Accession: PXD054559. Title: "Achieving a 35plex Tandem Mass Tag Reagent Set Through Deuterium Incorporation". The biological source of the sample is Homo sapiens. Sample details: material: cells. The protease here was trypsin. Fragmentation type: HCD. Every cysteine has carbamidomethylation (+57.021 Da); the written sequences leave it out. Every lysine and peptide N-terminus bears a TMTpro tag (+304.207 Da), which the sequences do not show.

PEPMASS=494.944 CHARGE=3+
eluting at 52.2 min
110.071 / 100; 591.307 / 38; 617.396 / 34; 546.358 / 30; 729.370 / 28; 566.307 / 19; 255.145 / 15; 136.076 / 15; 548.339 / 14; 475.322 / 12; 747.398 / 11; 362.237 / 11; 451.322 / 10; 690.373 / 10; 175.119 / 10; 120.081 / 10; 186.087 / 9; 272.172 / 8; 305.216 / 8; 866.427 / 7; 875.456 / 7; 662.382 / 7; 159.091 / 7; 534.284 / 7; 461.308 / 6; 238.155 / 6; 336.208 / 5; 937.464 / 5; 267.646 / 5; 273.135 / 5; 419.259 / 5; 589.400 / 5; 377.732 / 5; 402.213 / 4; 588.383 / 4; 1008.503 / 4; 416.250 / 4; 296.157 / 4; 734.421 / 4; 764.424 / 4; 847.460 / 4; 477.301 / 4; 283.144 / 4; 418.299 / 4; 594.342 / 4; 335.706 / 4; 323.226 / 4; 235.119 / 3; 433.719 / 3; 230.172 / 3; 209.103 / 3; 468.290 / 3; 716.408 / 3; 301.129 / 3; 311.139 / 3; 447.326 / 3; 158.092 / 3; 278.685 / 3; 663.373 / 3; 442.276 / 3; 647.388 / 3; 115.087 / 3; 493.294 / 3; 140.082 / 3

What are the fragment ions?
175.119 -> y1 +R | 272.172 -> y2 +P | 566.307 -> y4 +FF | 729.370 -> y5 +Y | 866.427 -> y6 +H | 433.719 -> y6^2 | 937.464 -> y7 +A | 1008.503 -> y8 +A | 362.237 -> b1 +G | 475.322 -> b2 +L | 546.358 -> b3 +A | 617.396 -> b4 +A | 377.732 -> b5^2 +H | 158.092 -> y1-NH3 | 255.145 -> y2-NH3 | 402.213 -> y3-NH3 | 447.326 -> a2 | 589.400 -> a4 | 209.103 -> internal AH | 273.135 -> internal HY-CO | 283.144 -> internal YF-CO | 301.129 -> internal HY | 311.139 -> internal YF | 110.071 -> Imm-H | 120.081 -> Imm-F | 136.076 -> Imm-Y | 305.216 -> whole tag

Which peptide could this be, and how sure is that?
GLAAHYFFPR, probability 99%

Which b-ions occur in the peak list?
b1, b2, b3, b4 and b5.

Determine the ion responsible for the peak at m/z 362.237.
m/z 362.237 is labelled b1, which refers to the first residue (G), charge 1+.

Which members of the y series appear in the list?
y1, y2, y4, y5, y6, y7 and y8.

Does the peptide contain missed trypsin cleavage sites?
None.